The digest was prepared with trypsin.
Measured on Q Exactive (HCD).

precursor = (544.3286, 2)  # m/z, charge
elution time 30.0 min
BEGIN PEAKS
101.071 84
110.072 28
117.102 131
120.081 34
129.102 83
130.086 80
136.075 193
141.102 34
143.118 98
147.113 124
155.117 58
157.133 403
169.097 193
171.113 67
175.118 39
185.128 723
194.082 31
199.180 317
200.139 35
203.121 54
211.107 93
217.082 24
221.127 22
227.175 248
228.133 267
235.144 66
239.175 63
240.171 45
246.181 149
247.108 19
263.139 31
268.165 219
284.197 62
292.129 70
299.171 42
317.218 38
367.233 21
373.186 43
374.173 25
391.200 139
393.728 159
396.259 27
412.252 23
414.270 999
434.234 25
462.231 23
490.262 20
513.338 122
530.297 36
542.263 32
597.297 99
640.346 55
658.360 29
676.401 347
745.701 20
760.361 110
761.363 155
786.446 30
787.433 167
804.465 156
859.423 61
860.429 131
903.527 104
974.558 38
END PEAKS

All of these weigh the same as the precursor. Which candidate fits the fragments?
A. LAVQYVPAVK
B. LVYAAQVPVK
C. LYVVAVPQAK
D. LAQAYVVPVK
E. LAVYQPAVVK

A - LAVQYVPAVK. b and y ions matched in the spectrum: 12 for A, 3 for B, 2 for C, 5 for D and 8 for E.

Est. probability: 99%
Peak identities:
  414.270 y4
  185.128 b2
  157.133 a2
  676.401 y6
  228.133 int(VQ)
  268.165 int(VPA)
  136.075 imm Y
  169.097 int(PA)
  787.433 y7-NH3
  804.465 y7
  246.181 y2
  391.200 int(VQY)
  147.113 y1
  513.338 y5
  903.527 y8
  143.118 int(AV-CO)
  101.071 imm Q
  129.102 y1-H2O
  130.086 y1-NH3
  292.129 int(QY)
  171.113 int(AV)
  235.144 int(YV-CO)
  284.197 b3
  299.171 int(AVQ)
  974.558 y9
  317.218 y3
  200.139 int(VQ-CO)
  141.102 int(PA-CO)
  263.139 int(YV)
  396.259 y4-H2O
  462.231 int(AVQY)
  412.252 b4
  367.233 int(VPAV)
  490.262 int(VQYV)